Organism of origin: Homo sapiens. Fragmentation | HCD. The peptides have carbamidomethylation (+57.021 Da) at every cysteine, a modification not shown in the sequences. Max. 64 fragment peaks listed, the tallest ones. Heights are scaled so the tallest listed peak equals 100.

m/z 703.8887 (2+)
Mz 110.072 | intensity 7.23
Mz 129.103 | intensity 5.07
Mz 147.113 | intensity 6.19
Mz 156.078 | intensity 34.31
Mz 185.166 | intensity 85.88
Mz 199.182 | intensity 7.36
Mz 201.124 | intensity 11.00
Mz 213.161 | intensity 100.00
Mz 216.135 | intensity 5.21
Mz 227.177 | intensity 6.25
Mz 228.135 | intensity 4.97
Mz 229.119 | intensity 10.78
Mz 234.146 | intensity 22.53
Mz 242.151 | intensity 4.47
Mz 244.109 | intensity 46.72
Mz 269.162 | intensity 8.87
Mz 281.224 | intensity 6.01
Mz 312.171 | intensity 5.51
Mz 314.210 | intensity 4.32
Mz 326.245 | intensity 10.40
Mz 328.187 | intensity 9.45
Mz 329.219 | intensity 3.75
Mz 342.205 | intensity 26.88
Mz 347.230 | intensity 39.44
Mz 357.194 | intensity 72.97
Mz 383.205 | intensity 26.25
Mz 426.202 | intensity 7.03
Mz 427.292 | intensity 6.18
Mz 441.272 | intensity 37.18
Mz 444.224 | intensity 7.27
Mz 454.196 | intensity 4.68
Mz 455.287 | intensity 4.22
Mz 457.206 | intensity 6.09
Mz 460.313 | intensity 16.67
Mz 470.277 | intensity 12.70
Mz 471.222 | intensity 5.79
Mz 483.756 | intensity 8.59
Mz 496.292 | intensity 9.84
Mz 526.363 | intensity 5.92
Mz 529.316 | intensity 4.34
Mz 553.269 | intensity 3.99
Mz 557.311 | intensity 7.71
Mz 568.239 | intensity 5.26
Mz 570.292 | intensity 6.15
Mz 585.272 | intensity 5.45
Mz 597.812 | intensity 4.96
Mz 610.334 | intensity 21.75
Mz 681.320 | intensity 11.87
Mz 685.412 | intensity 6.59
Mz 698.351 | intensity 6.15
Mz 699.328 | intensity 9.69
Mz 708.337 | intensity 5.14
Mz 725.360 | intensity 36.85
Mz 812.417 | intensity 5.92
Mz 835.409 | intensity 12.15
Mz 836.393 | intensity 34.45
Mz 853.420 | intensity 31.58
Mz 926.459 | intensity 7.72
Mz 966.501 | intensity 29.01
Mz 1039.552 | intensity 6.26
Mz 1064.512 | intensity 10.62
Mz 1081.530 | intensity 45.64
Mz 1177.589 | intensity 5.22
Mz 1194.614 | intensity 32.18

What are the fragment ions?
156.078	y1 +H
269.162	y2 +I
383.205	y3 +N
496.292	y4 +I
610.334	y5 +N
725.360	y6 +D
853.420	y7 +Q
966.501	y8 +I
483.756	y8^2
1081.530	y9 +D
1194.614	y10 +L
597.812	y10^2
213.161	b2 +VL
326.245	b3 +L
441.272	b4 +D
708.337	y6-NH3
835.409	y7-H2O
836.393	y7-NH3
1064.512	y9-NH3
1177.589	y10-NH3
185.166	a2
199.182	int. LL-CO
201.124	int. LD-CO
227.177	int. LL
228.135	int. NI
229.119	int. LD
242.151	int. IQ
342.205	int. LLD
455.287	int. LLDI
457.206	int. DNIN
471.222	int. IQDN
110.072	imm(H)

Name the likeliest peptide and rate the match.
VLLDIQDNINIH
Probability: 99%

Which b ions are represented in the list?
b2, b3 and b4.

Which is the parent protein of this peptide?
Follicle-stimulating hormone receptor (FSHR, P23945), residues 147 to 158.